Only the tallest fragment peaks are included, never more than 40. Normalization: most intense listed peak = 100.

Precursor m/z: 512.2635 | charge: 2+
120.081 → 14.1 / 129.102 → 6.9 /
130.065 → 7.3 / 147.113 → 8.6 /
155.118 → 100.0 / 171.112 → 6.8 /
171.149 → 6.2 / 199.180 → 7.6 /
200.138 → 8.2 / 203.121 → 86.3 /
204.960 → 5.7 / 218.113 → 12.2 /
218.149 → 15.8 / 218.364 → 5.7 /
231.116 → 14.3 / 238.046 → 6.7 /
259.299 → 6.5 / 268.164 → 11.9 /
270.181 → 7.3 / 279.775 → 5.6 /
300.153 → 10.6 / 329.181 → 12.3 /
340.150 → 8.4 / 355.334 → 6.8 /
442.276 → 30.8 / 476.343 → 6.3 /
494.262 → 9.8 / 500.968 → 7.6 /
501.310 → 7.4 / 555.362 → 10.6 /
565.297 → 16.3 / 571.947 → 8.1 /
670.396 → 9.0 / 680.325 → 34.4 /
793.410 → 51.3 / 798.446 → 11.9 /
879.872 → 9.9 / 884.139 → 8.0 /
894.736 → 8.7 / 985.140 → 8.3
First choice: VMLDAFEAK (99%)
Mods: none | Elemental formula: C46H74N10O14S | Precursor mass error: +1.7 ppm | Backbone bonds with an ion: 6 of 8 | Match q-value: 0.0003 | Protein: ATP synthase gamma chain (atpG, A0A2K8UGA9) | Location: 156-164 | Species: Candidatus Thiodictyon | Measured neutral mass: 1022.512 Da | Stretches of unproven order: V1-M2, F6-E7
Annotation: immonium F 120.08; y1-18 129.10; y1 147.11; y2-18 200.14; a2 203.12; y2 218.15; b2 231.12; int LDA 300.15; y3-18 329.18; y4 494.26; y5 565.30; y6 680.33; y7 793.41

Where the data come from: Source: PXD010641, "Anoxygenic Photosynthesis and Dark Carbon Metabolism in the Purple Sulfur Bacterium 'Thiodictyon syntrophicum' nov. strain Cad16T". The sample material stems from Candidatus Thiodictyon syntrophicum str. Cad16. The protease here was trypsin. Tandem mass spectra were obtained on Q Exactive by means of HCD fragmentation.